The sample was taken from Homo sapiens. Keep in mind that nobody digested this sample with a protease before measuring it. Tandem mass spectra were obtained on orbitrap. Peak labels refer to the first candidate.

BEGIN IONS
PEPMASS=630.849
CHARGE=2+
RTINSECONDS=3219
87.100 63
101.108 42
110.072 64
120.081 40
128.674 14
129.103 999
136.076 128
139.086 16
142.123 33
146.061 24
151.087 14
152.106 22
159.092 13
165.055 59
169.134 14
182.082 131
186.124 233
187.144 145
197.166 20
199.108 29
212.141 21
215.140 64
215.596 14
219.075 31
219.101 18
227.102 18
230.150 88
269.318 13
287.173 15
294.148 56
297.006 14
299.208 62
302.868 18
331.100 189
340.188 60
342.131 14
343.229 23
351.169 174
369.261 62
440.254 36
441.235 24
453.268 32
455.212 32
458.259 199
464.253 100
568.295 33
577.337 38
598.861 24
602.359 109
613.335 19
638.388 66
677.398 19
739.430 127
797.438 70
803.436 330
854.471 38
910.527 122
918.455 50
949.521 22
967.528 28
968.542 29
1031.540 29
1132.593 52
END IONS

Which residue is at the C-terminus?
Methionine (M).

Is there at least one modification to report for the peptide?
Yes (oxidation on M11).

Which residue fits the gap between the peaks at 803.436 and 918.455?
Delta = 115.019; match: aspartate (D) (residue mass 115.027).

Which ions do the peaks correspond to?
294.148 is y2; 351.169 is y3; 464.253 is y4; 577.337 is y5; 803.436 is y7; 918.455 is y8; 1031.540 is y9; 1132.593 is y10; 230.150 is b2; 343.229 is b3; 458.259 is b4; 797.438 is b7; 910.527 is b8; 287.173 is y3-CH4SO; 739.430 is y7-CH4SO; 212.141 is b2-H2O; 440.254 is b4-H2O; 441.235 is b4-NH3; 949.521 is b9-H2O; 101.108 is a1; 299.208 is LGK internal; 340.188 is PEL internal; 342.131 is DPE internal; 453.268 is PELL internal; 455.212 is IDPE internal; 638.388 is PELLGK internal

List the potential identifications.
KTIDPELLGKM(ox) 99%

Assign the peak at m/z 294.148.
For m/z 294.148, the assignment is y2: the last 2 residues (KM), charge 1+.

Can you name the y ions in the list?
y2, y3, y4, y5, y7, y8, y9 and y10.

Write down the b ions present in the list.
b2, b3, b4, b7 and b8.